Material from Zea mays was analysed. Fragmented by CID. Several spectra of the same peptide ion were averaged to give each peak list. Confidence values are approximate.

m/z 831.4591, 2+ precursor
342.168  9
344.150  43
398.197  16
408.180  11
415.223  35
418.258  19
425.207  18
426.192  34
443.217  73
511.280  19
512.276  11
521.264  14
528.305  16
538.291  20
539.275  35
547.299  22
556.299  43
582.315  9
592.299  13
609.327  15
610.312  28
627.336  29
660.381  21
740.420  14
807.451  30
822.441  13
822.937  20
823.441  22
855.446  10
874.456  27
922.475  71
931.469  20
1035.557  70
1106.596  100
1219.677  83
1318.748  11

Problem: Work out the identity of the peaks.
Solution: 418.26 y4; 547.30 y5 +E; 660.38 y6 +I; 807.45 y7 +F; 922.48 y8 +D; 1035.56 y9 +L; 1106.60 y10 +A; 1219.68 y11 +L; 1318.75 y12 +V; 344.15 b4; 443.22 b5 +V; 556.30 b6 +L; 627.34 b7 +A; 740.42 b8 +L; 855.45 b9 +D; 425.21 b5-H2O; 426.19 b5-NH3; 538.29 b6-H2O; 539.28 b6-NH3; 609.33 b7-H2O; 610.31 b7-NH3; 415.22 a5; 528.31 a6; 822.44 precursor-H2O++; 822.94 precursor-NH3++; 342.17 int AGNV; 823.44 precursor-NH3++ 13C

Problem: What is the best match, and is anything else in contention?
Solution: TAGNVLALDFIESAIK, 0.99

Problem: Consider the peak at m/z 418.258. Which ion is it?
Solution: The m/z 418.258 peak is y4, meaning the last 4 residues (SAIK), charge 1+.

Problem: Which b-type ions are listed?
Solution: b4, b5, b6, b7, b8 and b9.

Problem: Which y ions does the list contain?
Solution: y4, y5, y6, y7, y8, y9, y10, y11 and y12.